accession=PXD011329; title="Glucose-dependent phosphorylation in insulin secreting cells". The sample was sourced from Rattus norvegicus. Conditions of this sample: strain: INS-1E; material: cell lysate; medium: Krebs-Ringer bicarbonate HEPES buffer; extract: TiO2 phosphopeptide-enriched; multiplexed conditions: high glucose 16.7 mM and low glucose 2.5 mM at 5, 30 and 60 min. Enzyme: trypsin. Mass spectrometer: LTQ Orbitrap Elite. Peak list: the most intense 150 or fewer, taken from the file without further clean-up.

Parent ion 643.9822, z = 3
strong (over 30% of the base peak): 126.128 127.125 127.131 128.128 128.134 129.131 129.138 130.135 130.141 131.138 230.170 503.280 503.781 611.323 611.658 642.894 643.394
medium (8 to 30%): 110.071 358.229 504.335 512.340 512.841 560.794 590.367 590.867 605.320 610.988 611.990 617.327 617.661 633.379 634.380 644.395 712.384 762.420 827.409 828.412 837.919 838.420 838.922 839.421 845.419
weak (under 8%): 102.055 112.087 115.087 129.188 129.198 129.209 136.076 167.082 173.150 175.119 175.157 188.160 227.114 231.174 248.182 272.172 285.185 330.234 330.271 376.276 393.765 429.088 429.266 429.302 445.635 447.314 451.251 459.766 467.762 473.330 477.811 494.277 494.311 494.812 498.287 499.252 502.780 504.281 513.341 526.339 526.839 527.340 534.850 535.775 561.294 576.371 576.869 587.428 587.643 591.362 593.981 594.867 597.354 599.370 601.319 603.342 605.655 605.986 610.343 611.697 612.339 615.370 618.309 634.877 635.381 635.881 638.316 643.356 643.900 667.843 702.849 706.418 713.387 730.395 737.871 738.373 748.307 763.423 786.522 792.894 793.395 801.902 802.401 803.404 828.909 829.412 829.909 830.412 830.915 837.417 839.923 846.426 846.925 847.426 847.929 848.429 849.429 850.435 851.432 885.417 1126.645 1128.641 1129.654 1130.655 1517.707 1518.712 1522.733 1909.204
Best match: (tmt)-QAS(ph)VDDSREEGK(tmt)A, 99%
Molecular formula: C70[13C]8H131N20[15N]2O32P
Calculated monoisotopic mass: 1928.9246 Da
Matched intensity: 58%
Bonds covered: 11 of 12
Measured neutral mass: 1928.925 Da
Order not fixed by the main ion series: K12-A13
Fragment assignments:
* 102.06 = Imm-E
* 112.09 = Imm-R-NH3
* 126.13 = tag reporter
* 127.13 = tag reporter
* 127.13 = tag reporter
* 128.13 = tag reporter
* 128.13 = tag reporter
* 129.13 = tag reporter
* 129.14 = tag reporter
* 130.14 = tag reporter
* 130.14 = tag reporter
* 131.14 = tag reporter
* 230.17 = tag ion
* 231.17 = tag ion+i
* 330.23 = a(1)
* 358.23 = b(1)
* 429.27 = b(2)
* 429.30 = y(2)-H2O
* 447.31 = y(2)
* 451.25 = y(6)-NH3^2
* 459.77 = y(6)^2
* 494.28 = y(7)-H2O^2
* 498.29 = b(3)-H3PO4
* 503.28 = y(7)^2
* 503.78 = y(7)^2+i
* 504.28 = y(7)^2+2i
* 504.34 = y(3)
* 535.78 = b(8)-H3PO4^2
* 560.79 = y(8)^2
* 561.29 = y(8)^2+i
* 597.35 = b(4)-H3PO4
* 611.32 = prec-H3PO4^3
* 611.66 = prec-H3PO4^3+i
* 611.99 = prec-H3PO4^3+2i
* 615.37 = y(4)-H2O
* 618.31 = y(9)^2
* 633.38 = y(4)
* 667.84 = y(10)^2
* 712.38 = b(5)-H3PO4
* 713.39 = b(5)-H3PO4+i
* 737.87 = y(12)-H3PO4^2
* 738.37 = y(12)-H3PO4^2+i
* 762.42 = y(5)
* 763.42 = y(5)+i
* 827.41 = b(6)-H3PO4
* 828.41 = b(6)-H3PO4+i
* 829.41 = b(6)-H3PO4+2i
* 830.41 = b(6)-H3PO4+3i